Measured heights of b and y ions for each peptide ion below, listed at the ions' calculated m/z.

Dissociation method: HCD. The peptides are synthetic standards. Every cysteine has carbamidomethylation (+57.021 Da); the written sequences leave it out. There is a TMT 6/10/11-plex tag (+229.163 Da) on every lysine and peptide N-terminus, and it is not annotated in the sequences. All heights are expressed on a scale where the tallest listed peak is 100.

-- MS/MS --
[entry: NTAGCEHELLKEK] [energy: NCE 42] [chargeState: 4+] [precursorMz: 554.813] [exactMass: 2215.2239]
> {344.213, 22} b1
> {376.276, 37} y1
> {431.792, 32} y3++
> {445.261, 54} b2
> {452.287, 12} y7+++
> {488.334, 48} y4++
> {500.229, 59} b7++
> {505.318, 37} y2
> {516.298, 44} b3
> {544.876, 100} y5++
> {564.751, 43} b8++
> {571.312, 1} b11+++
> {573.319, 69} b4
> {591.331, 3} y11+++
> {609.397, 98} y6++
> {621.293, 10} b9++
> {625.013, 2} y12+++
> {677.927, 30} y7++
> {733.350, 55} b5
> {742.448, 8} y8++
> {822.463, 2} y9++
> {850.974, 9} y10++
> {862.393, 96} b6
> {862.576, 8} y3
> {886.492, 2} y11++
> {975.660, 5} y4
> {999.452, 4} b7
> {1088.744, 5} y5
> {1128.494, 3} b8
> {1217.787, 2} y6

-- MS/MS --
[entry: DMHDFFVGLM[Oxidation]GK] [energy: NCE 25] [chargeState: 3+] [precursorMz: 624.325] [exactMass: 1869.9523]
> {290.670, 21} y3++
> {307.152, 1} b3++
> {345.197, 2} b1
> {347.212, 12} y4++
> {364.665, 23} b4++
> {375.723, 10} y5++
> {376.276, 7} y1
> {425.257, 19} y6++
> {433.297, 61} y2
> {438.200, 65} b5++
> {476.238, 1} b2
> {511.734, 100} b6++
> {561.268, 40} b7++
> {572.325, 1} y8++
> {580.333, 46} y3
> {589.779, 77} b8++
> {613.297, 4} b3
> {646.321, 19} b9++
> {693.417, 11} y4
> {719.838, 18} b10++
> {728.323, 6} b4
> {748.349, 2} b11++
> {750.438, 60} y5
> {849.507, 12} y6
> {875.392, 7} b5
> {996.575, 3} y7
> {1022.460, 11} b6
> {1121.529, 10} b7
> {1178.550, 4} b8
> {1291.634, 1} b9

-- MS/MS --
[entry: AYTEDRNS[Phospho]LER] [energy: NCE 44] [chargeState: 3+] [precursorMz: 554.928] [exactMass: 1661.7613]
> {175.119, 100} y1
> {301.207, 43} b1
> {304.162, 13} y2
> {417.246, 14} y3
> {464.271, 45} b2
> {483.248, 18} b6++
> {540.270, 11} b7++
> {565.318, 27} b3
> {694.361, 22} b4
> {809.388, 17} b5

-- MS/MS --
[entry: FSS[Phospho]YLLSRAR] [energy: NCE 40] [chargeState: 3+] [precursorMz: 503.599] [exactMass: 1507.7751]
> {175.119, 100} y1
> {201.632, 7} y3++
> {245.148, 16} y4++
> {246.156, 36} y2
> {301.690, 31} y5++
> {358.232, 15} y6++
> {377.239, 60} b1
> {402.257, 5} y3
> {439.764, 33} y7++
> {489.289, 48} y4
> {602.373, 40} y5

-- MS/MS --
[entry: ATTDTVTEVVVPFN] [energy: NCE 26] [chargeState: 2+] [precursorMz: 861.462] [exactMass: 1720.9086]
> {280.129, 6} y2
> {377.182, 100} y3
> {476.250, 11} y4
> {618.330, 2} b4
> {818.446, 6} b6
> {919.493, 2} b7
> {1048.536, 8} b8
> {1147.604, 9} b9
> {1246.673, 14} b10
> {1345.741, 40} b11

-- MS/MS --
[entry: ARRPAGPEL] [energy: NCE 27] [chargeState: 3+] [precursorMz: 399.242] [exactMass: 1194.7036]
> {132.102, 40} y1
> {229.158, 3} b2++
> {307.208, 11} b3++
> {358.197, 6} y3
> {391.253, 5} b5++
> {415.219, 2} y4
> {419.764, 14} b6++
> {468.290, 10} b7++
> {532.812, 100} b8++
> {583.309, 6} y6
> {739.410, 2} y7

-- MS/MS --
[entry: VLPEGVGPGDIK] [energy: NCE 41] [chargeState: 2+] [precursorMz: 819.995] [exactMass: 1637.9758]
> {329.239, 100} b1
> {376.276, 31} y1
> {442.323, 49} b2
> {489.360, 48} y2
> {539.375, 1} b3
> {604.387, 5} y3
> {661.408, 3} y4
> {668.418, 7} b4
> {725.440, 11} b5
> {758.461, 16} y5
> {815.482, 25} y6
> {824.508, 4} b6
> {881.529, 3} b7
> {914.551, 3} y7
> {971.572, 7} y8
> {1100.615, 2} y9
> {1150.631, 3} b10
> {1197.668, 9} y10
> {1310.752, 2} y11

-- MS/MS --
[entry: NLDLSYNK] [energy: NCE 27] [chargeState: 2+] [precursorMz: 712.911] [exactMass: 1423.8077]
> {344.213, 39} b1
> {376.276, 21} y1
> {457.297, 26} b2
> {490.319, 21} y2
> {572.324, 100} b3
> {653.382, 17} y3
> {685.408, 23} b4
> {740.414, 33} y4
> {772.440, 15} b5
> {853.498, 59} y5
> {935.504, 7} b6
> {968.525, 18} y6
> {1049.547, 5} b7
> {1081.609, 9} y7

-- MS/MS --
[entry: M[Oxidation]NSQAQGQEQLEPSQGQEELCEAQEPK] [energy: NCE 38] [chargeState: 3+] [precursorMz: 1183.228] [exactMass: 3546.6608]
> {376.276, 10} y1
> {377.206, 2} b1
> {473.328, 100} y2
> {491.249, 2} b2
> {578.281, 4} b3
> {602.371, 13} y3
> {706.339, 12} b4
> {730.430, 12} y4
> {777.376, 12} b5
> {801.467, 14} y5
> {905.435, 16} b6
> {930.509, 7} y6
> {962.456, 4} b7
> {979.970, 4} y15++
> {1090.540, 17} y7
> {1203.624, 6} y8
> {1219.557, 4} b9
> {1332.667, 3} y9
> {1347.616, 3} b10
> {1460.700, 2} b11
> {1461.709, 4} y10
> {1589.768, 6} y11
> {1646.789, 1} y12